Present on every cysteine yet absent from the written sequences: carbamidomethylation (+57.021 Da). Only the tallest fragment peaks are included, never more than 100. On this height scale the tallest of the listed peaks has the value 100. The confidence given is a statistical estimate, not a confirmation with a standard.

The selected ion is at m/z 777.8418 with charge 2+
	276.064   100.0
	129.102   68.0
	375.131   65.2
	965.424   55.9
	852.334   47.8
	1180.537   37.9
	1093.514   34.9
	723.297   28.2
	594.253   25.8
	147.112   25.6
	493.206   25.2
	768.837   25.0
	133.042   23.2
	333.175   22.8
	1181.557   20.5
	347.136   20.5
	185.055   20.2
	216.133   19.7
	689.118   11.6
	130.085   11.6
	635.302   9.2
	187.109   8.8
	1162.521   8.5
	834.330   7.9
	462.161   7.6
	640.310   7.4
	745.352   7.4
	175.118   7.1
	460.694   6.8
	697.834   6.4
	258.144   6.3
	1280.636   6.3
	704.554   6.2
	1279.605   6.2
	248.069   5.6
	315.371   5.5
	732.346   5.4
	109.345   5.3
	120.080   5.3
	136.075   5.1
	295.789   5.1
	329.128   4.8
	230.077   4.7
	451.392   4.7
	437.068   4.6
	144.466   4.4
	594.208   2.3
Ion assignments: y1 at 147.11 | y3 at 333.18 | y4 at 493.21 | y5 at 594.25 | y6 at 723.30 | y7 at 852.33 | y8 at 965.42 | y9 at 1093.51 | y10 at 1180.54 | y11 at 1279.61 | y11++ at 640.31 | y12++ at 697.83 | b2 at 276.06 | b3 at 375.13 | b4 at 462.16 | y1-H2O at 129.10 | y1-NH3 at 130.09 | y2-H2O at 258.14 | y7-H2O at 834.33 | y10-H2O at 1162.52 | a1 at 133.04 | a2 at 248.07 | a3 at 347.14 | parent-H2O++ at 768.84 | int. VS at 187.11 | int. SK at 216.13
ID: CDVSKLEETCGEK
Posterior probability: 99%
Could also be: none in contention
PTMs: only the fixed ones; Formula: C61H103N17O26S2; Calculated mass: 1553.6702 Da; Share of listed intensity explained: 82%; Bond coverage: 11 of 12; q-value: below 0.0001; Taxon: Phaeodactylum tricornutum; Stretches of unproven order: G11-E12

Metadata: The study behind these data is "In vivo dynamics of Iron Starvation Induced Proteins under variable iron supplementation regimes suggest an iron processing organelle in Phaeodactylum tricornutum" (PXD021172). The material is from Phaeodactylum tricornutum. Recorded for this sample: material: cells. The peptides result from digestion with trypsin. The mass spectrometer was Q Exactive Plus.